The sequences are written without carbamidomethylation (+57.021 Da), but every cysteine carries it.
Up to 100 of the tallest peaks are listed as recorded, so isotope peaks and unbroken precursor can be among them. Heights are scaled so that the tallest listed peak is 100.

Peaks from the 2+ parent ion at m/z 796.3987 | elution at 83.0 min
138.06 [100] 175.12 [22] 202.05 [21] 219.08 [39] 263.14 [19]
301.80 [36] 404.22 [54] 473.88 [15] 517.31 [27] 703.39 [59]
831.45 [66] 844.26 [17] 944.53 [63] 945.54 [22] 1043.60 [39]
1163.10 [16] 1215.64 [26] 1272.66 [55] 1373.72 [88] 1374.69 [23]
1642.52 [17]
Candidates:
1. AM[Oxidation]TGGDVLQWITQR	99%
Elemental formula: C68H110N20O22S; Matched intensity: 68%; Backbone bonds with an ion: 10 of 13; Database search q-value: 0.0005; Protein match: Regulator of G-protein signaling 9 (Rgs9, O54828); Neutral mass: 1590.783 Da; Specificity: one end was not made by the enzyme
Fragment assignments: 175.12 = y1+, 404.22 = y3+, 517.31 = y4+, 703.39 = y5+, 831.45 = y6+, 944.53 = y7+, 1043.60 = y8+, 1215.64 = y10+, 1272.66 = y11+, 1373.72 = y12+, 219.08 = b2+, 945.54 = y7+ M+1

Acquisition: The study covers Bos taurus and Mus musculus. Recorded for this sample: material: retina serial section; section number: 2. Peptides were produced with trypsin as the protease. Measured on Q Exactive HF (HCD).